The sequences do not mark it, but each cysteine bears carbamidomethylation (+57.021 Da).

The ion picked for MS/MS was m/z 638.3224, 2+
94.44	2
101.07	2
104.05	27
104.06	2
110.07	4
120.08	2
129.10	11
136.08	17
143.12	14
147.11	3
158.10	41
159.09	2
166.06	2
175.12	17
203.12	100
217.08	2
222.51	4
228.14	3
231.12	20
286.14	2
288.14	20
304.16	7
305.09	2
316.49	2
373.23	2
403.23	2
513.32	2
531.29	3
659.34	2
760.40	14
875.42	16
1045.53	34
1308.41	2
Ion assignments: immonium Q 101.07 | immonium M 104.05 | y1 175.12 | a2 203.12 | int(DT) 217.08 | int(QV) 228.14 | b2 231.12 | int(GLD) 286.14 | b3 288.14 | y2 304.16 | y3 403.23 | y4 531.29 | y5 659.34 | y6 760.40 | y7 875.42 | y9 1045.53
Possible identities:
1. MVGLDTQQVER (99%)
Error: +1.1 ppm; Bond coverage: 9 of 10; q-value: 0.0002; Neutral mass: 1274.630 Da

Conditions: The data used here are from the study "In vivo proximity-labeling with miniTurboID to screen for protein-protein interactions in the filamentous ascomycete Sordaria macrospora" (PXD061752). The biological material was derived from Sordaria macrospora. Proximity labeling (BioID) with a smaller miniTurboID biotin ligase was tested in the filamentous fungus Sordaria macrospora, using the STRIPAK interactor SCI1 as bait. Strains expressing SCI1-TurboID, SCI1-miniTurboID (complementing a sci1 deletion) or free TurboID (control) were grown in three biological replicates, and biotinylated proteins were enriched and identified by label-free LC-MS. Sample conditions: material: mycelium, biotin affinity-enriched proteins; medium: Biomalt maize medium. Proteins were subjected to digestion with trypsin. Note that the instrument was Q Exactive HF. Peaks come from MaxQuant's processed lists, in which most multiply charged fragments are given as 1+.